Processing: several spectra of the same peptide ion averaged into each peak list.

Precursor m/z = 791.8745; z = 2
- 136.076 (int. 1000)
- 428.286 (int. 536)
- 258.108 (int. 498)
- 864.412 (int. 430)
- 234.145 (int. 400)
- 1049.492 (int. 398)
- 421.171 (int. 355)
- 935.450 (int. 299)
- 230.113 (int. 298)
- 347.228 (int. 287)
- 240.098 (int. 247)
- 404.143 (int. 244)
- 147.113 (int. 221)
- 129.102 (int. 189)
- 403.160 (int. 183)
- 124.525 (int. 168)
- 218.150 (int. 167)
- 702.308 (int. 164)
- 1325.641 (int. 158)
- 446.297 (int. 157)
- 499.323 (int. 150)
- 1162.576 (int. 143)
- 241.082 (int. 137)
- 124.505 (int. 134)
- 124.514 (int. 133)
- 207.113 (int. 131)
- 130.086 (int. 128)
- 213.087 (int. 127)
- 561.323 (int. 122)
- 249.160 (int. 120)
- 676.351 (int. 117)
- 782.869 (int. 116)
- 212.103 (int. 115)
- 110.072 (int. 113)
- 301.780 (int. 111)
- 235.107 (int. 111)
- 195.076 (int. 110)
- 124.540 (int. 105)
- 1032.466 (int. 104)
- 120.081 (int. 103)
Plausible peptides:
#1 QEYLNAGMDDVLSK | very strong
Mods: none | Theoretical neutral mass: 1581.7345 Da | Bonds covered: 11 of 13 | Protein: Aerobic respiration control sensor protein ArcB (arcB, P0AEC3)
Peak assignments:
129.102: y1-18
130.086: y1-17
136.076: Imm-Y
147.113: y1
230.113: a2
234.145: y2
240.098: b2-18
241.082: b2-17
258.108: b2
347.228: y3
403.160: b3-18
404.143: b3-17
421.171: b3
428.286: y4-18
446.297: y4
561.323: y5
676.351: y6
702.308: b6-17
782.869: precursor-18^2+
864.412: y8
935.450: y9
1032.466: y10-17
1049.492: y10
1162.576: y11
1325.641: y12

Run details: The sample is from Escherichia coli. The fragmentation method was HCD.